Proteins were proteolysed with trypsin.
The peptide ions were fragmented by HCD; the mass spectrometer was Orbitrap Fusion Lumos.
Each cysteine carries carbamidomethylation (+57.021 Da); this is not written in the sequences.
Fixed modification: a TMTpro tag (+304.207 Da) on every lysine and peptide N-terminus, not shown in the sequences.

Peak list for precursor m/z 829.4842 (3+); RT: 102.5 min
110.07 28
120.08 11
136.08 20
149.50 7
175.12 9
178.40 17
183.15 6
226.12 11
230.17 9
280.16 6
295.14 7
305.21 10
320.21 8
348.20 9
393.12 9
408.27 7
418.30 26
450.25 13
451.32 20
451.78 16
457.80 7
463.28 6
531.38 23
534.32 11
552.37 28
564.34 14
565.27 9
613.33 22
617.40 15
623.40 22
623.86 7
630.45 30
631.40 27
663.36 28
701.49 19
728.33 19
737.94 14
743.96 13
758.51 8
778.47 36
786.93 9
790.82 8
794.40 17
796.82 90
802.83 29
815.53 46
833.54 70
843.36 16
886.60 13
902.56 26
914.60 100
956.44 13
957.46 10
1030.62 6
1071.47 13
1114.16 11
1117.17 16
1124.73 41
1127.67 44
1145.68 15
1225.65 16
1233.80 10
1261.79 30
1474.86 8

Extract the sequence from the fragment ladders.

The neutral mass of the precursor (m/z 829.4842, 3+) is 2485.431 Da.

Reading from the C-terminal end, the y series starts at water plus a proton (19.018):
y1 451.32: +432.30 = K(+304.21)
y2 552.37: +101.05 = T
y3 623.40: +71.03 = A
y5 833.54: +210.14 = a gap that could be L/I + P
y? 1225.65: +392.11 = a stretch of undetermined residues
How far from the last y ion to MH+? 1260.79 = a stretch of undetermined residues

From a start of one proton (1.007), the b ions read from the N-terminal end:
b1 418.30: +417.29 = L/I with the terminal +304.21
b2 531.38: +113.08 = L/I
b3 630.45: +99.07 = V
b4 701.49: +71.04 = A
b5 758.51: +57.02 = G
b6 815.53: +57.02 = G
b7 914.60: +99.07 = V
b9 1124.73: +210.13 = a gap that could be L/I + P
b10 1261.79: +137.06 = H

So far the sequence reads LLVAGGV[210.13 Da]H[392.11 Da][210.14 Da]ATK, with masses in place of the unread parts. L is written for L/I.

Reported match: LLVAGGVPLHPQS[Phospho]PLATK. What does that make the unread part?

PL accounts for the 210.13 gap (calc. 210.137).
PQS[Phospho] accounts for the 392.11 gap (calc. 392.110).
PL accounts for the 210.14 gap (calc. 210.137).
Its calculated mass is 2485.432 Da, and the precursor gives 2485.431.

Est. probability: 0.99
Marked peaks: imm H at 110.07; int PQ at 226.12; tag ion at 305.21; int PLH at 348.20; int PQS[Phospho] at 393.12; y5-H2O^2 at 408.27; b1 at 418.30; y1 at 451.32; y6-H3PO4^2 at 451.78; b2 at 531.38; y2 at 552.37; y8-H3PO4^2 at 564.34; y8^2 at 613.33; y3 at 623.40; b3 at 630.45; b10^2 at 631.40; b4 at 701.49; y11-H3PO4^2 at 737.94; b12^2 at 743.96; b5 at 758.51; b13-H3PO4^2 at 778.47; y11^2 at 786.93; prec-H3PO4^3 at 796.82; b6 at 815.53; y5 at 833.54; a7 at 886.60; y6-H3PO4 at 902.56; b7 at 914.60; y7-H3PO4 at 1030.62; b9 at 1124.73; y8-H3PO4 at 1127.67; y8 at 1225.65; a10 at 1233.80; b10 at 1261.79; y11-H3PO4 at 1474.86